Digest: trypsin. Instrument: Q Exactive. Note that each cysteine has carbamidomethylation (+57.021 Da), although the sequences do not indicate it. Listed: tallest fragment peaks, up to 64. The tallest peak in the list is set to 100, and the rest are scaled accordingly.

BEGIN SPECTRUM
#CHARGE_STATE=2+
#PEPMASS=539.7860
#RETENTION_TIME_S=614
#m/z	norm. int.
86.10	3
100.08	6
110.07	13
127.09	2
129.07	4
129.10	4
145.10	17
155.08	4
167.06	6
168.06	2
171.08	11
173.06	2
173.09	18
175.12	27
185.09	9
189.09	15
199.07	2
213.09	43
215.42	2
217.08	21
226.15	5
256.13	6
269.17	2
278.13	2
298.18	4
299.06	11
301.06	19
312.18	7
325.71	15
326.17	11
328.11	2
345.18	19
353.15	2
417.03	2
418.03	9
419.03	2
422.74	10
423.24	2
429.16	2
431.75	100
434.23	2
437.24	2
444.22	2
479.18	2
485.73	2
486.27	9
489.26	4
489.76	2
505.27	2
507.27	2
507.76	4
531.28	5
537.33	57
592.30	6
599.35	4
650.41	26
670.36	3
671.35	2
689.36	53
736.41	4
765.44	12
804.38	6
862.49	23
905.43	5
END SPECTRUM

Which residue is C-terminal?
Arginine, written R.

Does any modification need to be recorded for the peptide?
Negative.

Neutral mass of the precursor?
In daltons, 1077.557, from (m/z − 1.00728) × 2.

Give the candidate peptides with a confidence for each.
#1 TDPDLPKHR (prob. 99%)

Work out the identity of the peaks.
431.75  y7^2
537.33  y4
213.09  internal DP
175.12  y1
650.41  y5
862.49  y7
217.08  b2
325.71  y5^2
189.09  a2
110.07  H immonium
765.44  y6
326.17  internal PDL
422.74  y7-H2O^2
185.09  internal DP-CO
312.18  y2
226.15  internal PK
489.26  y8^2
86.10  L/I immonium
199.07  b2-H2O
444.22  b8-NH3^2
328.11  internal DPD
269.17  y4^2
429.16  b4